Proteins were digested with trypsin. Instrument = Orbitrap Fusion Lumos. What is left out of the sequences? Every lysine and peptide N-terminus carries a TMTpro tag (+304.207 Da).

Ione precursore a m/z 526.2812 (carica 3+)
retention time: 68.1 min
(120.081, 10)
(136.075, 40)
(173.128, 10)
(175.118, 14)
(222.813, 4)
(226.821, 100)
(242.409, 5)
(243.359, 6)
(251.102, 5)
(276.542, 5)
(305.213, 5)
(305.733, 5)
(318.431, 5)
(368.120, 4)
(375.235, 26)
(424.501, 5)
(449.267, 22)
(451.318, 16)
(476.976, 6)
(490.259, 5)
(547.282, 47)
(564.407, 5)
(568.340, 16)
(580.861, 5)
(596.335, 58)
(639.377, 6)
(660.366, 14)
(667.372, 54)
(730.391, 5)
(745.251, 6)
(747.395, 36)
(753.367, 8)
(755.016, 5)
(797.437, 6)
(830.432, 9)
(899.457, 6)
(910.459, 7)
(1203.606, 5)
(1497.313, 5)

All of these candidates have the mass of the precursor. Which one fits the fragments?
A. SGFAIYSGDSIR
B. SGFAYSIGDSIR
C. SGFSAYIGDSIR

Which one? B, SGFAYSIGDSIR.

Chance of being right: 0.99
Annotated peaks: 120.08 (imm F), 136.08 (imm Y), 175.12 (y1+), 251.10 (int. YS), 305.21 (cleaved tag), 375.24 (y3+), 449.27 (b2+), 490.26 (y4+), 547.28 (y5+), 568.34 (a3+), 596.34 (b3+), 639.38 (a4+), 660.37 (y6+), 667.37 (b4+), 747.40 (y7+), 830.43 (b5+), 899.46 (b6-H2O+), 910.46 (y8+)